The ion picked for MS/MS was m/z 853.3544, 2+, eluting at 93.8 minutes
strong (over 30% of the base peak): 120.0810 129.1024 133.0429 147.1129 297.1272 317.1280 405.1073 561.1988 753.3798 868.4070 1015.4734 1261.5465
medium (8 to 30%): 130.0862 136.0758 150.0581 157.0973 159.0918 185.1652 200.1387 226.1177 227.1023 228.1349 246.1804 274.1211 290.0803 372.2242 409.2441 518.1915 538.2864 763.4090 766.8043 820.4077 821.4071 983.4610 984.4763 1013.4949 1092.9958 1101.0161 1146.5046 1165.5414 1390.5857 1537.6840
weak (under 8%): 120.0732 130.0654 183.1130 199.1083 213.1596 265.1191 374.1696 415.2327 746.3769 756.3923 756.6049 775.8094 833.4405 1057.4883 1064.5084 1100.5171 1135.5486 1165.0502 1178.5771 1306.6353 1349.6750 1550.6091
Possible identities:
1) [+42.0106]-IC[+57.0215]EDMFDSQEYVK | 99%
Mods: acetylation on the N-terminus and carbamidomethylation on C2
Calculated mass: 1704.7011 Da
Neutral mass: 1704.694 Da
Residues the ladder does not order: S8-Q9
Matched peaks: 120.0810 = F immonium, 129.1024 = y1-H2O, 130.0862 = y1-NH3, 133.0429 = C(cam) immonium, 136.0758 = Y immonium, 147.1129 = y1, 246.1804 = y2, 405.1073 = int(C[+57.0215]ED), 409.2441 = y3, 538.2864 = y4, 753.3798 = y6, 766.8043 = y12-H2O²⁺, 775.8094 = y12²⁺, 868.4070 = y7, 1015.4734 = y8, 1146.5046 = y9, 1261.5465 = y10, 1390.5857 = y11, 1550.6091 = y12

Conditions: Organism(s): Homo sapiens. Experimental condition: strain: U2OS; treatment: untreated; time: 0 h; extract: His10-SUMO-2 conjugate purification (denaturing). The protein sample was treated with trypsin for digestion. The fragmentation method was HCD.